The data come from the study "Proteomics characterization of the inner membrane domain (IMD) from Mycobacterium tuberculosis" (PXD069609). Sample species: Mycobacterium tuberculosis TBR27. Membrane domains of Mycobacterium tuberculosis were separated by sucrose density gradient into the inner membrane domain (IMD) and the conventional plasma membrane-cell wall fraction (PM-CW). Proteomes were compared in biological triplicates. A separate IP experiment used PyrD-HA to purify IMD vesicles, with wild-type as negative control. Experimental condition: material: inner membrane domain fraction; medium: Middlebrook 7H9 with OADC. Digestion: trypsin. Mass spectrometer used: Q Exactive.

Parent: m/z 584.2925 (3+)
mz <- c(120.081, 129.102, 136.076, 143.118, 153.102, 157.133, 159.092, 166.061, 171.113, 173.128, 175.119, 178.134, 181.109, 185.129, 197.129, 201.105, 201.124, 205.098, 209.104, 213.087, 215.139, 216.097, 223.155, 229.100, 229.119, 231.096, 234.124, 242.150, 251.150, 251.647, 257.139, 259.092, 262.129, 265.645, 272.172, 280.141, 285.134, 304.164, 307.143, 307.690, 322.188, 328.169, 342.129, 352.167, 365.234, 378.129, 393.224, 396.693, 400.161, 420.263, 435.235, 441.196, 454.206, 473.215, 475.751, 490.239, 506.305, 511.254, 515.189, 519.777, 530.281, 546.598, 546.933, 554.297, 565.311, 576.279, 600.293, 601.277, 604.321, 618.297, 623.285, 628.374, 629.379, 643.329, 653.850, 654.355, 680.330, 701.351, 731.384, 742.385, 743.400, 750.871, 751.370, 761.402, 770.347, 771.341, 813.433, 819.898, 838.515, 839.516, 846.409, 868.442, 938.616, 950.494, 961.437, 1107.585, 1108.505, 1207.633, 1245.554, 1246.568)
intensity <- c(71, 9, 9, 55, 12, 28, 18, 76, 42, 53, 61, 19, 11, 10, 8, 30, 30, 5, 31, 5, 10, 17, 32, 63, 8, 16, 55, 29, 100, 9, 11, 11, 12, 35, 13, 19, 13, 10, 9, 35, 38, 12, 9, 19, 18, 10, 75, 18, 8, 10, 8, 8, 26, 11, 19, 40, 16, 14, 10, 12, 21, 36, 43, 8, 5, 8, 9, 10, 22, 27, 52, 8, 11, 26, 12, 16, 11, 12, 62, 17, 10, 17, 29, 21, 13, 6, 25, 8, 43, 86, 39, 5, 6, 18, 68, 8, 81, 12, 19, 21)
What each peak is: 120.081 = F immonium; 159.092 = W immonium; 175.119 = y1; 223.155 = a2; 251.150 = b2; 280.141 = HAA internal; 304.164 = y2; 322.188 = b3; 365.234 = a4; 378.129 = FDD internal; 393.224 = b4; 400.161 = HFD internal; 473.215 = y3-NH3; 490.239 = y3; 506.305 = b5; 515.189 = HFDD internal; 546.598 = y13+++; 546.933 = y13+++ M+1; 600.293 = y4-H2O; 601.277 = y4-NH3; 618.297 = y4; 623.285 = y9++; 731.384 = y5; 750.871 = y12++; 751.370 = y12++ M+1; 846.409 = y6; 961.437 = y7; 1108.505 = y8; 1245.554 = y9; 1246.568 = y9 M+1
Peptide call: IHAAIHFDDLQWER, almost certain
Mods: none | Elemental formula: C80H115N23O22 | Share of listed intensity explained: 43% | Bond coverage: 13 of 13